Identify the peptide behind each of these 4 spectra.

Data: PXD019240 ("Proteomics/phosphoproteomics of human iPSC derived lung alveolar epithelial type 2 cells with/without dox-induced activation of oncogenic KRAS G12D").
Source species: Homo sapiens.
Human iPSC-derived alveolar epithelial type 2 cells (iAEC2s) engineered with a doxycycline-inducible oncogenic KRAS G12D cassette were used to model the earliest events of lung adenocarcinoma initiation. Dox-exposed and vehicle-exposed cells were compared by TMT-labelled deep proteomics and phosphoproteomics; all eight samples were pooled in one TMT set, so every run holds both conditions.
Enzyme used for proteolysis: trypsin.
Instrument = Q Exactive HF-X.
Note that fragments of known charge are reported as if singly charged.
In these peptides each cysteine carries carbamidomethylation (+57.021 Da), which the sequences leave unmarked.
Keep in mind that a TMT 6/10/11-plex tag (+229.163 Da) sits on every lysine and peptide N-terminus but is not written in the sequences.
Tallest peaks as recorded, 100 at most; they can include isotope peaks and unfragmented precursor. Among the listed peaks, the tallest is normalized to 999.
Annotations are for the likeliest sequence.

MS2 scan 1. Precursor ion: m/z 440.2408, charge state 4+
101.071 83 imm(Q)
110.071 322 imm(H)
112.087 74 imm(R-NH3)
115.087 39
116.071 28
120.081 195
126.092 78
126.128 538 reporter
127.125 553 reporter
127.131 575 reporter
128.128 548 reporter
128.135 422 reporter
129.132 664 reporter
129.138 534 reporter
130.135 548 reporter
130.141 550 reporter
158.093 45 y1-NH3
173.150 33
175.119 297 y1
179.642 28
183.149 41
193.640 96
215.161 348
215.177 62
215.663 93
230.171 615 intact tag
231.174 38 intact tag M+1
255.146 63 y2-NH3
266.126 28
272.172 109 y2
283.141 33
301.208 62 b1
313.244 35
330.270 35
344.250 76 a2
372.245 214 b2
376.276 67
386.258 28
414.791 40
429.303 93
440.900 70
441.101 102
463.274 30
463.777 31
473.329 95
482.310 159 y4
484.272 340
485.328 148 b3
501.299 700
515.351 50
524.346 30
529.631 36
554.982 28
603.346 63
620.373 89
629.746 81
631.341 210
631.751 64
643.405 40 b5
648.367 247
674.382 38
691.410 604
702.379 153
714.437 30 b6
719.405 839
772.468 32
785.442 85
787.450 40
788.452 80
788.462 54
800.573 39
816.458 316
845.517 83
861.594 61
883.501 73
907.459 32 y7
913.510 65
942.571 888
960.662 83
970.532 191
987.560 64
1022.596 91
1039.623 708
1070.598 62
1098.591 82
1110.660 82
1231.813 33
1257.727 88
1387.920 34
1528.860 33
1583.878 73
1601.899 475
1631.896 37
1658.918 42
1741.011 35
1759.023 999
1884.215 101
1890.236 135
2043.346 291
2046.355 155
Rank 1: AALASAHQCHPLPR
Confidence in the match: good
Next best: none
PTMs: only the fixed ones; Precursor error: -1.0 ppm; Intensity explained: 40%; Cleavages seen: 9 of 13; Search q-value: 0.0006; Residues whose order the peaks leave open: A4-S5, Q8-H10, P11-L12

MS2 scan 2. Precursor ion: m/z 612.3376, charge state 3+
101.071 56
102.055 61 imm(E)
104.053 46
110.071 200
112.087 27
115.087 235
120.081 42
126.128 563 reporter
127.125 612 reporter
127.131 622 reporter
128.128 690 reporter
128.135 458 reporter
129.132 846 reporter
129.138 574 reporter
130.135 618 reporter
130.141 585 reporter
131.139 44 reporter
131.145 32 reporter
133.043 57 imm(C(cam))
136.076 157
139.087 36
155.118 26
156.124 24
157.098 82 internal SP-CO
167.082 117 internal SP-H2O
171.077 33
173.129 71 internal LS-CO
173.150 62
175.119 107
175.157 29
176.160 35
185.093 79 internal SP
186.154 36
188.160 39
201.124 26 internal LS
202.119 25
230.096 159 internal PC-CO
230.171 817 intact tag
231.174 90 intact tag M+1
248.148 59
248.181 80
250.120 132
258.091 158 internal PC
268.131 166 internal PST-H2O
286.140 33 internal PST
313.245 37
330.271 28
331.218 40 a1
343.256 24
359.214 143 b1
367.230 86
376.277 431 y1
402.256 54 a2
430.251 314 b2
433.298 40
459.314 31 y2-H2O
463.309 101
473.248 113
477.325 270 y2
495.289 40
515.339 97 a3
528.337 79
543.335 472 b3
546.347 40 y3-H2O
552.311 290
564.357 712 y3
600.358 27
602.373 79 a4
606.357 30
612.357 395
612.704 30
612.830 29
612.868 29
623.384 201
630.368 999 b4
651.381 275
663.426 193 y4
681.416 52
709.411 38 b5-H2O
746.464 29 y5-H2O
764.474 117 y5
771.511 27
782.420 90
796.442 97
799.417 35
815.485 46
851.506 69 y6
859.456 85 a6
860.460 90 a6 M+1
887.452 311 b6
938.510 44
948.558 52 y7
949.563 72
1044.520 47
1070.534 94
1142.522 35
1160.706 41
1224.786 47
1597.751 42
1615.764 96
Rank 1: EALSPCPSTVSTK
Confidence in the match: firm
Next best: none
PTMs: only the fixed ones; Precursor error: -0.1 ppm; Intensity explained: 74%; Cleavages seen: 11 of 12; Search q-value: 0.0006; Residues whose order the peaks leave open: P5-C6

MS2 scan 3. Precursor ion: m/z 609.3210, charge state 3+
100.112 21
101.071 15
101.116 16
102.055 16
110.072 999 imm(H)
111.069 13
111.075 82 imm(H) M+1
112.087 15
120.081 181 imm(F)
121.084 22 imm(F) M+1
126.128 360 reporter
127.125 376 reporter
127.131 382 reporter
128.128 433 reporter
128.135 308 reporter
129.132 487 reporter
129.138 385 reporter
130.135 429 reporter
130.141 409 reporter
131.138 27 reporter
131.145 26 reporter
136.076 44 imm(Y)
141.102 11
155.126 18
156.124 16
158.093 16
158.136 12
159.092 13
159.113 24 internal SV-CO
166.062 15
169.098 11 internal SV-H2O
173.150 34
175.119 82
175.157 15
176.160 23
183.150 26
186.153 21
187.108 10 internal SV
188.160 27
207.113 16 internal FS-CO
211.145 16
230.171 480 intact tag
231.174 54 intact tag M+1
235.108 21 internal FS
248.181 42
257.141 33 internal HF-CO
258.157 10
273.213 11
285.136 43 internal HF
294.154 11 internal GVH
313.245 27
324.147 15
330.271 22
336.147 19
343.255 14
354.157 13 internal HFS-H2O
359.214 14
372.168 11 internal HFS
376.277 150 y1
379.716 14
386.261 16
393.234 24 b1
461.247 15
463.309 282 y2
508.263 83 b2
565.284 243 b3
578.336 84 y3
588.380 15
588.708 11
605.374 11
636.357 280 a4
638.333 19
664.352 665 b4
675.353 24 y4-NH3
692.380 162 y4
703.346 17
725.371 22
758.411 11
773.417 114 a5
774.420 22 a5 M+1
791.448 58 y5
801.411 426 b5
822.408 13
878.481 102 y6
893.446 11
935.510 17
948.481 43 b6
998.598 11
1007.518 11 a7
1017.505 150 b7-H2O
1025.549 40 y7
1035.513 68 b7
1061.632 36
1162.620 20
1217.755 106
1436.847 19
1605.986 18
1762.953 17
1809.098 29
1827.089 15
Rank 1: YDGVHFSVNDSK
Confidence in the match: firm
Next best: none
PTMs: only the fixed ones; Precursor error: -0.0 ppm; Intensity explained: 89%; Cleavages seen: 11 of 11; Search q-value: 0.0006; Residues whose order the peaks leave open: none

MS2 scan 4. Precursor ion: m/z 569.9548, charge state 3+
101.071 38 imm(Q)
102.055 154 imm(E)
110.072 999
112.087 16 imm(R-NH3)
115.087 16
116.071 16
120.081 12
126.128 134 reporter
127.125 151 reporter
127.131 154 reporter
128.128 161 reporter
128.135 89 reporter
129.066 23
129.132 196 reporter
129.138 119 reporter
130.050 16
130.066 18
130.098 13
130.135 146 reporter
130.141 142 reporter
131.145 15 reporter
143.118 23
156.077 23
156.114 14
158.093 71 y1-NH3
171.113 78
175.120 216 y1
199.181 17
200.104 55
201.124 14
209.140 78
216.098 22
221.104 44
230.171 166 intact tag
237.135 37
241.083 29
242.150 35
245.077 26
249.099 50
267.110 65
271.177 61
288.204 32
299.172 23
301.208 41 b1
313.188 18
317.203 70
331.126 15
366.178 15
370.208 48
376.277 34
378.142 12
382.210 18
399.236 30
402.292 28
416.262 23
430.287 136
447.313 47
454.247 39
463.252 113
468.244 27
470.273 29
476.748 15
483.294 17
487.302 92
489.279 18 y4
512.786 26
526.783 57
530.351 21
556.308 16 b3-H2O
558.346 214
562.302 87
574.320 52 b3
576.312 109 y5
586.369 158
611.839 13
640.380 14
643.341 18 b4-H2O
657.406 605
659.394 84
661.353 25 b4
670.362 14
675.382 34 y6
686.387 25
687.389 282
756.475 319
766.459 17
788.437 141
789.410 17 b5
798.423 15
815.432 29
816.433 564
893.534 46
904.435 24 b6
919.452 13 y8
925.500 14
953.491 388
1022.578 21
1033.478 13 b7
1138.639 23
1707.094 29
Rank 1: AWSSQDEVSTNVR
Confidence in the match: good
Next best: none
PTMs: only the fixed ones; Precursor error: -0.1 ppm; Intensity explained: 29%; Cleavages seen: 9 of 12; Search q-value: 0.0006; Residues whose order the peaks leave open: W2-S3, T10-V12